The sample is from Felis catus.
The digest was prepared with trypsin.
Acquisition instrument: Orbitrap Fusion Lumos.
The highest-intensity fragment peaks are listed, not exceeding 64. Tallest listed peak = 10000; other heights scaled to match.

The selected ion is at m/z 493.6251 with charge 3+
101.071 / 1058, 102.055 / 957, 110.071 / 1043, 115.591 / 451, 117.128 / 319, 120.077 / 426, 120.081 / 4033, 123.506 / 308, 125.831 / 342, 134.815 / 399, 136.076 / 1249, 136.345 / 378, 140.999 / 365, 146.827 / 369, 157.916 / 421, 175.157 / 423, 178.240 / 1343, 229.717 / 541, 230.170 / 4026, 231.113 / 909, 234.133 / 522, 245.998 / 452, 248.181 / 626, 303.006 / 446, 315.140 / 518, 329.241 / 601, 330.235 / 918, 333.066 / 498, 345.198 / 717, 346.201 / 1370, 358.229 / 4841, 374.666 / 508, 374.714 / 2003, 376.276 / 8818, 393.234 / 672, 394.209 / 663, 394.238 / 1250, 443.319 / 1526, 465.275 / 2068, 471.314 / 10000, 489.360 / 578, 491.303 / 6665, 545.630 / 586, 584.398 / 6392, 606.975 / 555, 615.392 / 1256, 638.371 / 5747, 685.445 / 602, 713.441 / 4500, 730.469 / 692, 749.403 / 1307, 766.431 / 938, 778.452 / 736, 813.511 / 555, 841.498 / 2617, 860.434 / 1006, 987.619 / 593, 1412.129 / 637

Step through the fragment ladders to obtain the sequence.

Given a precursor m/z of 493.6251 and a charge of 3+, the neutral mass equals 1477.853 Da.

Beginning at water plus a proton (19.018), read the y ions from the C-terminus:
y1 376.276: +357.258 = K(+229.16)
y2 491.303: +115.027 = D
y3 638.371: +147.068 = F
y4 766.431: +128.060 = Q
Intact peptide (MH+) less the final y ion: 712.43 = a stretch that the mass alone does not identify

b series, N-terminal end first, starting from the mass of a proton (1.007):
b1 358.229: +357.222 = Q with the terminal +229.16
b2 471.314: +113.085 = L/I
b3 584.398: +113.084 = L/I
b4 713.441: +129.043 = E
b5 841.498: +128.057 = Q
Remainder from the last b ion to MH+ minus water: 619.35 = a stretch that the mass alone does not identify

The sequence assigned to this spectrum is [TMT6plex]-QLLEQFDK[TMT6plex], and its computed mass is 1477.855 Da. The ladders do not distinguish L from I.

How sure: firm
Explained peaks:
| m/z | ion |
|---|---|
| 376.276 | y(1) |
| 491.303 | y(2) |
| 638.371 | y(3) |
| 766.431 | y(4) |
| 358.229 | b(1) |
| 471.314 | b(2) |
| 584.398 | b(3) |
| 713.441 | b(4) |
| 841.498 | b(5) |
| 749.403 | y(4)-NH3 |
| 374.714 | y(4)-H2O++ |
| 330.235 | a(1) |
| 443.319 | a(2) |
| 685.445 | a(4) |
| 101.071 | Imm-Q |
| 102.055 | Imm-E |
| 120.081 | Imm-F |
| 230.170 | whole tag |